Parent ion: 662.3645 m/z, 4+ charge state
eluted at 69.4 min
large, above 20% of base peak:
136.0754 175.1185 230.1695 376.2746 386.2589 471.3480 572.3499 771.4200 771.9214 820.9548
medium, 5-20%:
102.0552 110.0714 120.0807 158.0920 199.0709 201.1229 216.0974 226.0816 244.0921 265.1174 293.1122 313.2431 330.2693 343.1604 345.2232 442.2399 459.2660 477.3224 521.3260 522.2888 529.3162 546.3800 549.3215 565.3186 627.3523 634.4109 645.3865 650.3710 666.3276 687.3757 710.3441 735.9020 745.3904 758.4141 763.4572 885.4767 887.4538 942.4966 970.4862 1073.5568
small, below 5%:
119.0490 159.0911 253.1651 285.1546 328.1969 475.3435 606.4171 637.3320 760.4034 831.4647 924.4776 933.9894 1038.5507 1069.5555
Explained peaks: 175.12 is y1; 345.22 is y3; 459.27 is y4; 572.35 is y5; 687.38 is y6; 758.41 is y7; 887.45 is y8; 1073.56 is y10; 735.90 is y13^2+; 771.42 is y14^2+; 820.95 is y15^2+; 885.48 is y16^2+; 942.50 is y17^2+; 471.35 is b2; 634.41 is b3; 763.46 is b4; 158.09 is y1-NH3; 328.20 is y3-NH3; 442.24 is y4-NH3; 933.99 is y17-NH3^2+; 606.42 is a3; 216.10 is internal-QS; 226.08 is internal-EN-H2O; 244.09 is internal-EN; 265.12 is internal-YE-CO; 285.15 is internal-ING; 293.11 is internal-YE; 343.16 is internal-NEV; 521.33 is internal-K[TMT6plex]Y; 650.37 is internal-K[TMT6plex]YE; 102.06 is Imm-E; 136.08 is Imm-Y; 230.17 is cleaved tag; 771.92 is y14^2+ isotope
Peptide: LK[TMT6plex]YENEVALRQSVEADINGLR
P(correct): 99%
Alternatives: -
Modified residues: a TMT 6/10/11-plex tag on K2 | Monoisotopic mass: 2645.4340 Da | Precursor mass error: -1.9 ppm | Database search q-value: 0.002 | From protein: Keratin, type I cytoskeletal 10 (KRT10, P13645) | Position in protein: 236-256 | Taxon: Homo sapiens | Observed mass: 2645.429 Da

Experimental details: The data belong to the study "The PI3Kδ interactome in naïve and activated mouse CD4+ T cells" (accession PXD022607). The sample derives from Mus musculus. Experimental condition: material: CD4+ T cell blasts; extract: streptavidin affinity purification; mixed: p110δ-AviTag vs control pull-down, unstimulated vs TCR-stimulated. Cleaved with trypsin. Acquired on Q Exactive Plus with HCD.